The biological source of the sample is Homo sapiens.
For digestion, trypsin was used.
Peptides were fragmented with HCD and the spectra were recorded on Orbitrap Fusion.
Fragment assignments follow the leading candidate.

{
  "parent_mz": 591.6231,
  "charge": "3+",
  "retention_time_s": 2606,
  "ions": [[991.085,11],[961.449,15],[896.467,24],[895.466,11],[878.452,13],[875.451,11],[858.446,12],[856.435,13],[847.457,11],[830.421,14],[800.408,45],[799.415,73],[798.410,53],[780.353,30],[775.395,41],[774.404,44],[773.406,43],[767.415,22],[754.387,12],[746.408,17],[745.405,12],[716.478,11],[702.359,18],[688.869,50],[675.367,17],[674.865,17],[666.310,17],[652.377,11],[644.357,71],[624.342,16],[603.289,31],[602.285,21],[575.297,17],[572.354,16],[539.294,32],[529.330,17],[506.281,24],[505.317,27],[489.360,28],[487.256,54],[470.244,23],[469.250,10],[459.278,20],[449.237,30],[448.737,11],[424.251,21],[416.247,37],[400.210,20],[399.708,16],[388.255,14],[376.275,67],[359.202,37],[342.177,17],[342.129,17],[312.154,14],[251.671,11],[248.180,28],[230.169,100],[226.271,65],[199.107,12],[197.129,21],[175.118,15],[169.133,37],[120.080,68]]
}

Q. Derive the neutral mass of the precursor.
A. It is 1771.847 Da, since (m/z − 1.00728) × 3 gives that value.

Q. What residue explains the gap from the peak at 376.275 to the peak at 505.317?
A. The step is 129.042; glutamate (E) has residue mass 129.043 and matches it.

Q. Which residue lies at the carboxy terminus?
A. Lysine, symbol K.

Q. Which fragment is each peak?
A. 376.275 [y1 +K[TMT6plex]], 505.317 [y2 +E], 767.415 [y4 +DF], 506.281 [b2 +[TMT6plex]-EF], 666.310 [b3 +C[Carbamidomethyl]], 780.353 [b4 +N], 878.452 [y5-H2O], 120.080 [imm F], 230.169 [intact tag]

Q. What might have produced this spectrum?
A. [TMT6plex]-EFC[Carbamidomethyl]NPEDFEK[TMT6plex] (prob. 99%)

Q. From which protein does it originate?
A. Chromobox protein homolog 6 (CBX6, O95503), residues 384 to 393.